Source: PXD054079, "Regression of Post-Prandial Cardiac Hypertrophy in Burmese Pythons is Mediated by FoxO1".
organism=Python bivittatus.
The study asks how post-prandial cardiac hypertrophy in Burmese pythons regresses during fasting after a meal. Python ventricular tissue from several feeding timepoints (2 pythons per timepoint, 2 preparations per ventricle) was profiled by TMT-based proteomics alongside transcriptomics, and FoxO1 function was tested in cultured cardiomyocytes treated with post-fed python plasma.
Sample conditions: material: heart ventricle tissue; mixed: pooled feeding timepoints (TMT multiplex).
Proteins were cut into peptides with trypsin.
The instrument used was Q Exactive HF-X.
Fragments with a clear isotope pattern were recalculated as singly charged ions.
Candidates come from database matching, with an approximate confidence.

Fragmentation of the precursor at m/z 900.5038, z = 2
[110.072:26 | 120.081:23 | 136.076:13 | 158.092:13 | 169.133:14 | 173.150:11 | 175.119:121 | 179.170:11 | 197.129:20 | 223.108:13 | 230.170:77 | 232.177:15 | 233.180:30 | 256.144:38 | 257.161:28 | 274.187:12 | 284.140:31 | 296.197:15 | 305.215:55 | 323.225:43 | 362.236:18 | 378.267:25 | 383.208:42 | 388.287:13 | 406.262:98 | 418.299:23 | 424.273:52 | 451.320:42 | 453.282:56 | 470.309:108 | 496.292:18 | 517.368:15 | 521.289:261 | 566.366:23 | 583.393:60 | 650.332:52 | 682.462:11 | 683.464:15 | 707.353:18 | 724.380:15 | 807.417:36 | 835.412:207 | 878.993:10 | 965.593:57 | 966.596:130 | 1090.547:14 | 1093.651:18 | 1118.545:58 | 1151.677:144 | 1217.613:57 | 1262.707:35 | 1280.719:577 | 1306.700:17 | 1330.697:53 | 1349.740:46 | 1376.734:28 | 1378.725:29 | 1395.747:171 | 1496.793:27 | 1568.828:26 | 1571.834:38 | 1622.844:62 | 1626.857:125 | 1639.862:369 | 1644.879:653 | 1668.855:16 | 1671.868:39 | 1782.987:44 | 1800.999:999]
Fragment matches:
y1 175.119
y2 274.187
y4 470.309
y5 583.393
y6 682.462
y8 965.593
y9 1093.651
b1 406.262
b2 521.289
b3 650.332
b4 707.353
b5 835.412
b7 1118.545
b8 1217.613
b9 1330.697
y1-NH3 158.092
y2-NH3 257.161
y4-NH3 453.282
y5-NH3 566.366
y12-H2O 1376.734
a1 378.267
a5 807.417
a7 1090.547
int(PVV) 296.197
int(PWV) 383.208
int(PWVL) 496.292
cleaved tag 305.215
Sequence: (+304.21)-TN(+0.98)EGQPWVLPVVR, confident, 99%
Chemical formula: C76[13C]7H131N19[15N]2O23; Calculated monoisotopic mass: 1798.9902 Da; Intensity explained: 27%; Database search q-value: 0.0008; Species: Python bivittatus